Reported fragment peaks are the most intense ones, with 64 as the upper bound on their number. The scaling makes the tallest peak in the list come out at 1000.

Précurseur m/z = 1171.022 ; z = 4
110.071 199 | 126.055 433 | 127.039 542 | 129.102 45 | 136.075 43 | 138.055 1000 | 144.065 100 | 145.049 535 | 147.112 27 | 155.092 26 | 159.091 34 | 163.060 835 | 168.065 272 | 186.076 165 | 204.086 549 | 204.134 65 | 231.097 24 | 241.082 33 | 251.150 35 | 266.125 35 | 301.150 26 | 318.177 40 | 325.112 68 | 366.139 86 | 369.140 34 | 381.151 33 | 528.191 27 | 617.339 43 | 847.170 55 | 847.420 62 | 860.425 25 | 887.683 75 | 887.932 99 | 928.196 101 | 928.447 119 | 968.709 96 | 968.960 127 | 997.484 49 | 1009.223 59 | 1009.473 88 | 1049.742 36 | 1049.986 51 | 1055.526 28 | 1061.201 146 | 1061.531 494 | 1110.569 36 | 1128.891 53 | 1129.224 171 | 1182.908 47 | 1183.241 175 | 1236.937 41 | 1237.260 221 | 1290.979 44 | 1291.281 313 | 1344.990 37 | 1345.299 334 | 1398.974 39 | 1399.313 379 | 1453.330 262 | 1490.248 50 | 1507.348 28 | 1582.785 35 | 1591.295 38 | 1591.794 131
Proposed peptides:
1. EEQYN(+1702.58)STYRVVSVLTVLHQDWLNGK, probability 0.90
Modifications: an N-glycan of composition HexNAc2Hex8 on N5 | Chemical formula: C197H310N38O92 | Monoisotopic mass: 4680.0747 Da | Matched intensity: 44% | Bonds covered: 7 of 24 | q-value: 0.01 | Observed mass: 4680.059 Da
What each peak is: 147.112 [y1]; 204.134 [y2]; 318.177 [y3]; 617.339 [y5]; 860.425 [y7]; 997.484 [y8]; 1110.569 [y9]; 129.102 [y1-H2O]; 301.150 [y3-NH3]; 241.082 [b2-H2O]; 369.140 [b3-H2O]; 231.097 [a2]; 138.055 [HexNAc fragment]; 144.065 [HexNAc fragment]; 168.065 [HexNAc-2H2O]; 186.076 [HexNAc-H2O]; 204.086 [HexNAc]; 366.139 [HexHexNAc]; 528.191 [Hex2HexNAc]; 1061.201 [Y1(3+)]; 1128.891 [Y2(3+)]; 1182.908 [Y3(3+)]; 1591.295 [Y1(2+)]; 381.151 [int. HQD]; 110.071 [Imm-H]; 136.075 [Imm-Y]; 159.091 [Imm-W]; 1061.531 [Y1(3+)+i]; 1129.224 [Y2(3+)+i]; 1183.241 [Y3(3+)+i]; 1591.794 [Y1(2+)+i]

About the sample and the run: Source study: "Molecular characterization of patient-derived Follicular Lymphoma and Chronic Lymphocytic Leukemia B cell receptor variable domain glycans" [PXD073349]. This one is from Homo sapiens. Sample conditions: material: B cell receptor immunoglobulin (gel band); isotype: IgG. The digestion used trypsin. The data come from Orbitrap Exploris 480.